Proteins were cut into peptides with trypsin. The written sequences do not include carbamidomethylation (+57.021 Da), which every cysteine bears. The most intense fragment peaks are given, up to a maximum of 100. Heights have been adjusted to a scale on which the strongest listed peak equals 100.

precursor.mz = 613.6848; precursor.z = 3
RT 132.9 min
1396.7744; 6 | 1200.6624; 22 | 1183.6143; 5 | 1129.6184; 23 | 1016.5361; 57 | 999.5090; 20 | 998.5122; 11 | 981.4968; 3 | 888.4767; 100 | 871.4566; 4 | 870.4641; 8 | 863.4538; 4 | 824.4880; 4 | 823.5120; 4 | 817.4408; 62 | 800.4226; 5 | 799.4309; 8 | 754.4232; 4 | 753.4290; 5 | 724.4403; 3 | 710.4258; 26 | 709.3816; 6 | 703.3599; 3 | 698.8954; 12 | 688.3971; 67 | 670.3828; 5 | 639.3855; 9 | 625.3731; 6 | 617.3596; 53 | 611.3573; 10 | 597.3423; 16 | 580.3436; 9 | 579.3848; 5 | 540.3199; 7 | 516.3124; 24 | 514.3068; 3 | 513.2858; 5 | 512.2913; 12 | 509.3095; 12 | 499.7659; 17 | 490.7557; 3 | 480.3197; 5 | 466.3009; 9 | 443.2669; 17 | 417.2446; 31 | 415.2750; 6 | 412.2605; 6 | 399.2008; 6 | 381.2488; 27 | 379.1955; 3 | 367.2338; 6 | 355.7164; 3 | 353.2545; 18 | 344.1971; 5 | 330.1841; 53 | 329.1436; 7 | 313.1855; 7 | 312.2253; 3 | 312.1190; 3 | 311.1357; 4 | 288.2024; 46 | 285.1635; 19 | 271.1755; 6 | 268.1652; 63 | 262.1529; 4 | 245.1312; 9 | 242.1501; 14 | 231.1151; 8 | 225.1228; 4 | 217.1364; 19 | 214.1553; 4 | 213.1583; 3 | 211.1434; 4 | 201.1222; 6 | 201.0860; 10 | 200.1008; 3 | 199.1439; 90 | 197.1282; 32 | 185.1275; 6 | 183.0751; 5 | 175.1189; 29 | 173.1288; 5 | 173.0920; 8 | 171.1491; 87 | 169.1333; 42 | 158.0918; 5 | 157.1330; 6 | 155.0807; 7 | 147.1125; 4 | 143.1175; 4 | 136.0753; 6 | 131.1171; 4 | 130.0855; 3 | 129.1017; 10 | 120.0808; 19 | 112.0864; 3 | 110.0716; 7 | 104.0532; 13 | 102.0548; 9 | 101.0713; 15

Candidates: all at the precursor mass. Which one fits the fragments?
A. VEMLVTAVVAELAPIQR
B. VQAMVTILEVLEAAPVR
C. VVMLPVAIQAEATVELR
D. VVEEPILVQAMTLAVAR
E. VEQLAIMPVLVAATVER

Candidate C. Per candidate, the matched b and y ions number 1 for A, 1 for B, 20 for C, 2 for D and 1 for E.

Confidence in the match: near certain
Interpreted peaks:
101.0713: immonium Q
102.0548: immonium E
104.0532: immonium M
112.0864: immonium R-NH3
155.0807: int. AT-H2O
157.1330: int. AI-CO
158.0918: y(1)-NH3
169.1333: int. PV-CO
171.1491: a(2)
173.0920: int. AT
173.1288: int. TV-CO
175.1189: y(1)
183.0751: int. AE-H2O
185.1275: int. AI
197.1282: int. PV
199.1439: b(2)
200.1008: int. QA
201.0860: int. AE
201.1222: int. TV
211.1434: int. LP
214.1553: int. IQ-CO
217.1364: int. ML-CO
231.1151: int. VM
242.1501: int. IQ
245.1312: int. ML
268.1652: int. PVA
271.1755: y(2)-NH3
288.2024: y(2)
311.1357: int. QAE-H2O
313.1855: int. AIQ
329.1436: int. QAE
330.1841: b(3)
344.1971: int. VML
381.2488: int. LPVA
415.2750: a(4)
417.2446: y(3)
443.2669: b(4)
499.7659: y(9)-H2O²⁺
509.3095: int. PVAIQ
516.3124: y(4)
540.3199: b(5)
580.3436: int. PVAIQA
617.3596: y(5)
639.3855: b(6)
670.3828: y(6)-H2O
688.3971: y(6)
698.8954: y(13)²⁺
710.4258: b(7)
799.4309: y(7)-H2O
817.4408: y(7)
823.5120: b(8)
870.4641: y(8)-H2O
871.4566: y(8)-NH3
888.4767: y(8)
999.5090: y(9)-NH3
1016.5361: y(9)
1129.6184: y(10)
1200.6624: y(11)
1396.7744: y(13)